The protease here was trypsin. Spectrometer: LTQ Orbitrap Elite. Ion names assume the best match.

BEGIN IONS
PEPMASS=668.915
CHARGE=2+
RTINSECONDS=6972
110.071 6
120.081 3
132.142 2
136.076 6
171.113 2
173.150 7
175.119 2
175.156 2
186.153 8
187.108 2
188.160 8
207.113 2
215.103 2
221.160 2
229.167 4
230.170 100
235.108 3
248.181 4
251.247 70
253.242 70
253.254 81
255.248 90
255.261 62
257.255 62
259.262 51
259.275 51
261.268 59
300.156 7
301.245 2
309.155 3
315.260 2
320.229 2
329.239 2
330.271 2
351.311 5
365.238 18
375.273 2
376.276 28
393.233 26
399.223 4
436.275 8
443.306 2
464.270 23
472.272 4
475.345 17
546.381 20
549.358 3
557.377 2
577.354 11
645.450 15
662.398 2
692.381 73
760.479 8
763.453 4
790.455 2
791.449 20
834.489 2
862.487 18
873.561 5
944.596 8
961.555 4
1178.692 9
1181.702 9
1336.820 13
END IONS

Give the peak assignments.
376.276 is y1 +K(tmt), 475.345 is y2 +V, 546.381 is y3 +A, 645.450 is y4 +V, 760.479 is y5 +D, 873.561 is y6 +L, 944.596 is y7 +A, 393.233 is b1 +(tmt)-Y, 464.270 is b2 +A, 577.354 is b3 +L, 692.381 is b4 +D, 791.449 is b5 +V, 862.487 is b6 +A, 961.555 is b7 +V, 365.238 is a1, 436.275 is a2, 549.358 is a3, 763.453 is a5, 834.489 is a6, 1336.820 is prec, 300.156 is internal-ALD, 399.223 is internal-ALDV, 136.076 is immonium Y, 230.170 is tag ion

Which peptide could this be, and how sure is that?
  (tmt)-YALDVAVK(tmt) (very strong, 99%)